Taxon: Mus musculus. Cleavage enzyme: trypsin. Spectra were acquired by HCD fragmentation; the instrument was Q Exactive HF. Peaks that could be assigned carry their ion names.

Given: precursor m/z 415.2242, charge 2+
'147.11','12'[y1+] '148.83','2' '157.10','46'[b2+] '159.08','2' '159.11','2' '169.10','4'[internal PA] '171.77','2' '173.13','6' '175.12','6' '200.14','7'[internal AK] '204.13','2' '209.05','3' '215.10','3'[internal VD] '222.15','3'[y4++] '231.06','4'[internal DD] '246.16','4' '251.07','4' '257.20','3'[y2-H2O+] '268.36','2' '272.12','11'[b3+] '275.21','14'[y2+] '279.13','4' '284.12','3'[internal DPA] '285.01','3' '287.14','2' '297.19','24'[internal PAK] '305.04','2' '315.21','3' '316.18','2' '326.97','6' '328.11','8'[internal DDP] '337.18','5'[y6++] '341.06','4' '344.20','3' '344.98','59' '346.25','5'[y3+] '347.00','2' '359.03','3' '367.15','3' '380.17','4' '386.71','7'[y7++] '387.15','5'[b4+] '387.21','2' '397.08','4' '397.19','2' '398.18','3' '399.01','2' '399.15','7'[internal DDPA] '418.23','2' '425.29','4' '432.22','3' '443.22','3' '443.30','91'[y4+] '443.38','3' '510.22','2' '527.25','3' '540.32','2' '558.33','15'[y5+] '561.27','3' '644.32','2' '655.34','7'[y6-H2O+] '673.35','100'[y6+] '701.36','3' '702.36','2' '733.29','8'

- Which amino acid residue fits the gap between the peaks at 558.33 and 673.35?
  Gap of 115.02 observed, consistent with residue mass 115.03 for aspartate (D).

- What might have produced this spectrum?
  * GVDDPAKK: 99%

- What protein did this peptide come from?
  Carboxylesterase 1C (Ces1c, P23953), residues 393 to 400.

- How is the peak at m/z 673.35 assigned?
  The signal at m/z 673.35 is annotated y6+: the last 6 residues (DDPAKK), charge 1+.